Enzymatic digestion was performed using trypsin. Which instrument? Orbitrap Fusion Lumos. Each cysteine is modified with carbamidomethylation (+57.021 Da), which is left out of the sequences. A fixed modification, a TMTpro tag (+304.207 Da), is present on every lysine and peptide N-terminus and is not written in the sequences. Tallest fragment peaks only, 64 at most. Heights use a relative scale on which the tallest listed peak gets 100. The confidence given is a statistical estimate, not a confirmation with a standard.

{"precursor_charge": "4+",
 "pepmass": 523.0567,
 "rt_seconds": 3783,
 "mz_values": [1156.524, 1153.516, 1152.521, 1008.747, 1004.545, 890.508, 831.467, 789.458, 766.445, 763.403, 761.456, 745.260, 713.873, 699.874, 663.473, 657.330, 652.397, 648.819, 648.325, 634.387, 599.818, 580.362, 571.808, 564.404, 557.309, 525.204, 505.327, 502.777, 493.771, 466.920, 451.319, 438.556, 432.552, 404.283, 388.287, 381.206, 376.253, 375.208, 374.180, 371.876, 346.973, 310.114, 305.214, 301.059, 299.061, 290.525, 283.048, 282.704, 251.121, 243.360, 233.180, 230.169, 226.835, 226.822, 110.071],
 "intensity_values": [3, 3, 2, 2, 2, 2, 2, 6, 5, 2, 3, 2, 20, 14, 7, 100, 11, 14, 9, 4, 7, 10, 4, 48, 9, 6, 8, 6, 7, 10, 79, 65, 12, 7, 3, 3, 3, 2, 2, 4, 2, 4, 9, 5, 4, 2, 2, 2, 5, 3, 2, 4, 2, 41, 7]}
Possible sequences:
* VTFHTNHGDIVIK (high)
Modified residues: only the fixed ones
Molecular formula: C83[13C]14H155N21[15N]4O25
Calculated monoisotopic mass: 2088.1977 Da
Error: -0.0 ppm
Bond coverage: 12 of 12
Precursor neutral mass: 2088.198 Da
Stretches of unproven order: none
Marked peaks: 110.071 = imm H | 282.704 = y2(2+) | 305.214 = cleaved tag | 310.114 = internal-HGD | 381.206 = b7(3+) | 404.283 = b1 | 438.556 = b9(3+) | 451.319 = y1 | 493.771 = b6-H2O(2+) | 502.777 = b6(2+) | 505.327 = b2 | 564.404 = y2 | 599.818 = b8(2+) | 634.387 = b3-H2O | 648.325 = b9-H2O(2+) | 648.819 = b9-NH3(2+) | 652.397 = b3 | 657.330 = b9(2+) | 663.473 = y3 | 713.873 = b10(2+) | 763.403 = b11(2+) | 789.458 = b4 | 890.508 = b5 | 1004.545 = b6